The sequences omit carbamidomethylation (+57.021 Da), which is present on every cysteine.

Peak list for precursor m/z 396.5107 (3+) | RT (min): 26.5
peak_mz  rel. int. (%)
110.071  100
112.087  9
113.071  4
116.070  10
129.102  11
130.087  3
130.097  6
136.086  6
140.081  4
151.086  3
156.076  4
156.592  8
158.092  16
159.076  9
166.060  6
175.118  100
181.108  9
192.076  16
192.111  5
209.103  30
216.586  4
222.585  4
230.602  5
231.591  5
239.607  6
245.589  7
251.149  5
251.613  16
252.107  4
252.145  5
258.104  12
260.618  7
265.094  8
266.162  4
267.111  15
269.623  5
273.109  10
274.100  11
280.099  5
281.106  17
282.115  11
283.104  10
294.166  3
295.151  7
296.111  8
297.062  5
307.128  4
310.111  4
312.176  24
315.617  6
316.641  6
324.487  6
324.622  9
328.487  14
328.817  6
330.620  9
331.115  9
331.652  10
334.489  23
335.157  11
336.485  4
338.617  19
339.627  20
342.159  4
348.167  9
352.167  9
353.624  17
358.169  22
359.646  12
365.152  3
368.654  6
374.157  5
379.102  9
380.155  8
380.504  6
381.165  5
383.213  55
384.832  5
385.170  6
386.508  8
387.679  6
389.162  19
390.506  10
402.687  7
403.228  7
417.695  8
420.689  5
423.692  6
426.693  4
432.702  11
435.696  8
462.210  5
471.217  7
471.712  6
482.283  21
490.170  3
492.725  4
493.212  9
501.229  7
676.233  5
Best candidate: DAHKSEVAHR plus a calcium ion in place of two protons (+37.947 Da), site not determined
How sure: 0.90
From protein: Albumin (ALB, P02768); Position in protein: 25-34; Organism: Homo sapiens; Measured neutral mass: 1186.510 Da
Peak identities: 175.118 (y1) | 312.176 (y2) | 156.592 (y2^2) | 383.213 (y3) | 192.111 (y3^2) | 482.283 (y4) | 368.654 (y6^2) | 432.702 (y7^2) | 501.229 (y8^2) | 334.489 (y8^3) | 358.169 (y9^3) | 353.624 (b6^2) | 158.092 (y1-17) | 294.166 (y2-18) | 295.151 (y2-17) | 359.646 (y6-18^2) | 159.076 (a2) | 390.506 (prec-18^3) | 110.071 (H immonium) | 112.087 (R-17 immonium)

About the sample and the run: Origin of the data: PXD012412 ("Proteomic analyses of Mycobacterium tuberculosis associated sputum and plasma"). Organisms in this study: Mycobacterium tuberculosis and Homo sapiens. The sample: extract: FASP tryptic digest. Protein cleavage by trypsin. Instrument: Q Exactive (fragmentation by HCD).